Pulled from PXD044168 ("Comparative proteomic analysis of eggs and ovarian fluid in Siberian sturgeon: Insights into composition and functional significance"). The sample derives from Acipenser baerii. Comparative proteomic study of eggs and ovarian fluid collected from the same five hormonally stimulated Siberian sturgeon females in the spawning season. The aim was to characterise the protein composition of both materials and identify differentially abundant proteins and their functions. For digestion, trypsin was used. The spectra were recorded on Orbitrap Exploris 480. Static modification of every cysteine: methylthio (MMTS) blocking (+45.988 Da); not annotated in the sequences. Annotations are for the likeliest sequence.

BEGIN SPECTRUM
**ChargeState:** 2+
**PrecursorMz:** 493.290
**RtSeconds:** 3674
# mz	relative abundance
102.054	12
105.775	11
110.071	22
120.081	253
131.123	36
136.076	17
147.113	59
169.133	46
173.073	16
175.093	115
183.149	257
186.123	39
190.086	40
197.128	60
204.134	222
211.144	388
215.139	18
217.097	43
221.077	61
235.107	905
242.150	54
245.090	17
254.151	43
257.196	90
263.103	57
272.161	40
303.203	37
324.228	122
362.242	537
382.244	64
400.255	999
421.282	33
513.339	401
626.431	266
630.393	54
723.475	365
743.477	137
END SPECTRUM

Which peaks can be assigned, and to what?
147.11: y1
204.13: y2
303.20: y3
400.26: y4
513.34: y5
723.48: y7
362.24: y7²⁺
263.10: b2
186.12: y2-H2O
382.24: y4-H2O
245.09: b2-H2O
235.11: a2
169.13: internal-PV-CO
183.15: internal-PL-CO
197.13: internal-PV
211.14: internal-PL
254.15: internal-PVG
324.23: internal-PLI
421.28: internal-PLIP
120.08: F immonium

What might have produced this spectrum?
DFPLIPVGK, confident

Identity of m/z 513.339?
The m/z 513.339 peak is y5, meaning the last 5 residues (IPVGK), charge 1+.

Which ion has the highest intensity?
The signal at m/z 400.255 corresponds to y4, namely the last 4 residues (PVGK), charge 1+.

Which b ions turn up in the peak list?
b2.

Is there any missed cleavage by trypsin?
No, none.